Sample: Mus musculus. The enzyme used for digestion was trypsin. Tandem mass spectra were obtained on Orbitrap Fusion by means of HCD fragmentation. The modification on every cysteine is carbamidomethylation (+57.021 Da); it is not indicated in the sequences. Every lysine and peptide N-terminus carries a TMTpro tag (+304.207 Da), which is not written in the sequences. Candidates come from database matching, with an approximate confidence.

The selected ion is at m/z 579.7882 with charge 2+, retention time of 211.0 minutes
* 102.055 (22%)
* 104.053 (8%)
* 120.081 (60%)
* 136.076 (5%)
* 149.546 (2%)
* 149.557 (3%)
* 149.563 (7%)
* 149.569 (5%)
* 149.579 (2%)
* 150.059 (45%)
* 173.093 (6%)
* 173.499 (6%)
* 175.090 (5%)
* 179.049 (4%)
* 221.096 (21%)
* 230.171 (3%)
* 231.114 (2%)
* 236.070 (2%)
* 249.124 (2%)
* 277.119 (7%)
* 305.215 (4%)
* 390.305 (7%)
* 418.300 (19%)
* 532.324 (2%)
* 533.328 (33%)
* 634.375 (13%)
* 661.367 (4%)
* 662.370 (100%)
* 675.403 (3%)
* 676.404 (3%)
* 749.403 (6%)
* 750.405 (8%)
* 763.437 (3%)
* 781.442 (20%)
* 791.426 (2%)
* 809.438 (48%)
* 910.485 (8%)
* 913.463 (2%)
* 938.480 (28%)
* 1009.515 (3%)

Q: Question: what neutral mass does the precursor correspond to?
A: Take the m/z, subtract 1.00728, multiply what remains by 2, and you get 1157.562 Da.

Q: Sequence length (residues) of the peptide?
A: Number of residues: 7.

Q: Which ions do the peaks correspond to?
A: b3 662.370, imm. F 120.081, b4 809.438, y1 150.059, b2 533.328, b5 938.480, imm. E 102.055, y2 221.096, a4 781.442, b1 418.300, a3 634.375, imm. M 104.053, a5 910.485, a1 390.305, internal EF 277.119, intact tag 305.215, b6 1009.515, internal EF-CO 249.124, b4-H2O 791.426

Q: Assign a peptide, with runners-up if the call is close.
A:
1. IDEFEAM: high

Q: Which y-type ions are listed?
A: y1 and y2.

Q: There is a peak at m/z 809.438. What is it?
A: Peak m/z 809.438 -> b4: the first 4 residues (IDEF), charge 1+.

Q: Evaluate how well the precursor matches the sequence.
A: Error +1.7 ppm vs. calculated m/z 579.7872.

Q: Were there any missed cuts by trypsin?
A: None.